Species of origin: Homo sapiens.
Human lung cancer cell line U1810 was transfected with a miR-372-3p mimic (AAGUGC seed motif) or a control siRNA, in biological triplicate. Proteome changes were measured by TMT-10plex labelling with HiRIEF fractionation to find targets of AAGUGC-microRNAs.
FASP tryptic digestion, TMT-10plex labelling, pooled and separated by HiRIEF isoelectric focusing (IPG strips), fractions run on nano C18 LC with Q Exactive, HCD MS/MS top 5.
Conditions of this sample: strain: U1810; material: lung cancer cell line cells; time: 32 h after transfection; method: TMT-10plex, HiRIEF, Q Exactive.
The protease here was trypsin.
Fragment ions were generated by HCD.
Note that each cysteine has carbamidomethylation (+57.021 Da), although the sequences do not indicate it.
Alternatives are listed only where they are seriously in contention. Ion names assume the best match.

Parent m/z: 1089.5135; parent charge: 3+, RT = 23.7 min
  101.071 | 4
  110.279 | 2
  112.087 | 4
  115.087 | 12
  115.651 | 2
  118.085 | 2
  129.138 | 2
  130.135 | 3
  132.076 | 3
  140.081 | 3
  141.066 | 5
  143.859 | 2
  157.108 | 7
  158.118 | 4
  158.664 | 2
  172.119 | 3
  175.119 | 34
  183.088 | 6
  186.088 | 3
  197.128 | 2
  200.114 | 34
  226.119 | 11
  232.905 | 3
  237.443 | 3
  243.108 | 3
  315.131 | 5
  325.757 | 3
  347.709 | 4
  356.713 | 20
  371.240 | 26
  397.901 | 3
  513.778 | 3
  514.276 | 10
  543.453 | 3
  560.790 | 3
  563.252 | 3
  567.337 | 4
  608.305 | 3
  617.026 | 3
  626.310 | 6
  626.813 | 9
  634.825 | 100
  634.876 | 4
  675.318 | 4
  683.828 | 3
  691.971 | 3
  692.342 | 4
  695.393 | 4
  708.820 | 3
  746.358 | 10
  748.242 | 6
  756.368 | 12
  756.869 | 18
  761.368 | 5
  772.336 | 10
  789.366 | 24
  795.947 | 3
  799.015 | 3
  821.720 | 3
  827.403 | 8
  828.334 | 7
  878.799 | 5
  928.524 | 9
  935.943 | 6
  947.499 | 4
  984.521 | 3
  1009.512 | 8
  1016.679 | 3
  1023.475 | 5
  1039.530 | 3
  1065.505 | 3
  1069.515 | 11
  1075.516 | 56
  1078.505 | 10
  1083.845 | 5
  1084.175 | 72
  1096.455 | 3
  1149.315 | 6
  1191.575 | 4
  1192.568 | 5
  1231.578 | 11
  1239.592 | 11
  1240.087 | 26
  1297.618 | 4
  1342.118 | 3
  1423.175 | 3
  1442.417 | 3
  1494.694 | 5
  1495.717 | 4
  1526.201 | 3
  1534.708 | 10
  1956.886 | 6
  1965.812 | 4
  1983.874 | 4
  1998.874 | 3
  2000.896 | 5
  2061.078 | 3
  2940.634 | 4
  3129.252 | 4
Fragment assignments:
- y_12(2+), 634.825
- y_1, 175.119
- b_1, 200.114
- y_3, 371.240
- y_24(2+)+i, 1240.087
- b_6, 789.366
- y_6(2+), 356.713
- y_15(2+)+i, 756.869
- y_15(2+), 756.368
- internal PQ, 226.119
- y_24(2+), 1239.592
- b_6-NH3, 772.336
- y_10-NH3, 1009.512
- y_1-H2O, 157.108
- y_18(2+), 935.943
- y_12-NH3(2+), 626.310
- y_15-NH3, 1494.694
- prec-NH3(3+), 1083.845
- internal QGE, 315.131
- a_6, 761.368
- y_6-NH3, 695.393
- y_13(2+), 692.342
- b_13, 1495.717
- Imm-Q, 101.071
- y_5-NH3, 567.337
- b_5, 675.318
- Imm-R-NH3, 112.087
- y_13-NH3(2+), 683.828
- b_9-NH3, 1065.505
- internal QG, 186.088
- y_10(2+), 513.778
- internal PPVQGE, 608.305
- internal NQ, 243.108
- a_1, 172.119
- b_2-H2O(2+), 140.081
- internal PV, 197.128
Peptide: [+43.0058]-RPQYSNPPVQGEVMEGADNQGAGEQGRPVR, highly likely, 90%
PTMs: carbamylation on the N-terminus | Formula: C134H212N46O48S | Bond coverage: 12 of 29 | Protein: Y-box-binding protein 1 (YBX1, P67809) | Neutral mass: 3265.519 Da